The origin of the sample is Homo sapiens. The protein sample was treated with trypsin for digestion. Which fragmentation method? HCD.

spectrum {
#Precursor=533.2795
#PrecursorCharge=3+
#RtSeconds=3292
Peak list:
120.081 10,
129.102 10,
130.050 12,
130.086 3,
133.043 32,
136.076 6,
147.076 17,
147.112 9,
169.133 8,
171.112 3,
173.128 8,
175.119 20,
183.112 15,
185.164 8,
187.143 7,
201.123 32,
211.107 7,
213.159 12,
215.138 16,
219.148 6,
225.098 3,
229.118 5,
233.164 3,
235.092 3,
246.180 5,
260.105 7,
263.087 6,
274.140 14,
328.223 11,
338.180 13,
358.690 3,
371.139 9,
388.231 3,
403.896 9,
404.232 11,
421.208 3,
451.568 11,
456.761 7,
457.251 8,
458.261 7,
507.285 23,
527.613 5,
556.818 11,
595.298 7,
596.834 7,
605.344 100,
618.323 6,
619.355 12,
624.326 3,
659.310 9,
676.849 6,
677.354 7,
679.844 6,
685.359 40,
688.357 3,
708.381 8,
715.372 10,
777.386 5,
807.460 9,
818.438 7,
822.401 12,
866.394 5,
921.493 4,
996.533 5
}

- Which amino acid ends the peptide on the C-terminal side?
  Arginine (R).

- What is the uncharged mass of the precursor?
  A neutral mass of 1596.817 Da follows from (m/z − 1.00728) × 3.

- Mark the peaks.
  y1 +R	175.119
y2 +Y	338.180
y5 +PAL	619.355
y6^2 +R	388.231
y7^2 +H	456.761
y8^2 +T	507.285
y9^2 +V	556.818
y10^2 +P	605.344
y10^3	403.896
y11^2 +C(cam)	685.359
b2 +EV	229.118
y8-17	996.533
y10-17^2	596.834
y11-17^2	676.849
b2-18	211.107
b3-18	371.139
a2	201.123
internal VC(cam)	260.105
imm. C(cam)	133.043
imm. Y	136.076
y10^3 iso1	404.232
y11-17^2 iso1	677.354

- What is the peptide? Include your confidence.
  EVC(cam)PVTHRPALYR (prob. 99%)